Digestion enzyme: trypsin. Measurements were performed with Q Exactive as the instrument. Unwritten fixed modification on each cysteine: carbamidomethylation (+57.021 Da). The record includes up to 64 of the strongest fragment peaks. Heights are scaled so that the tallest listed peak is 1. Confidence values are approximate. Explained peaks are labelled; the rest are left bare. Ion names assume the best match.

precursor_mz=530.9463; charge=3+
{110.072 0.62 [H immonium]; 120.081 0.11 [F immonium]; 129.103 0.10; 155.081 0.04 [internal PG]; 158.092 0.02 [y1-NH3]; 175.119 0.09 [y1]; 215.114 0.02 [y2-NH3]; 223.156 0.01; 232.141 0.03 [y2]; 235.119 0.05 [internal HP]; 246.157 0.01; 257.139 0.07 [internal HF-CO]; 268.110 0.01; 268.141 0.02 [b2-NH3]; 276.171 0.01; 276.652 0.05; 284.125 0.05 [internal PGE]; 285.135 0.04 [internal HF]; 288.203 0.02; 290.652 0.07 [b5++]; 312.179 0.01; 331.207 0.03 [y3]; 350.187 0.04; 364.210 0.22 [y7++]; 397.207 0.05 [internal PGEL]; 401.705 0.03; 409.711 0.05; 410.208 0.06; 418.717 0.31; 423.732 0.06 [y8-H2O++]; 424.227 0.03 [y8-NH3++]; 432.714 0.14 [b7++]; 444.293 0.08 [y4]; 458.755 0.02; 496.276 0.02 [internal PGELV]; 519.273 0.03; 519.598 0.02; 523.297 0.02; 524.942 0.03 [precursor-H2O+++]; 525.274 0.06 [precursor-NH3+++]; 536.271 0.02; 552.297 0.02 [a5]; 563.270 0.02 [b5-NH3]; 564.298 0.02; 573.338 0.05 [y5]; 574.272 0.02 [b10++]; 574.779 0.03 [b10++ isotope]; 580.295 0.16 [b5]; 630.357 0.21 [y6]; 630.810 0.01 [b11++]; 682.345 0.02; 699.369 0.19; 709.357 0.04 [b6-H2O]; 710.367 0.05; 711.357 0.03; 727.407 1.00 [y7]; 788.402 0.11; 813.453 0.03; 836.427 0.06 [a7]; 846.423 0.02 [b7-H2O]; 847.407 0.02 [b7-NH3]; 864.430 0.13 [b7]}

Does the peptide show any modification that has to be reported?
No.

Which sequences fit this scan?
QRGTHFHPGELVGR, probability 0.99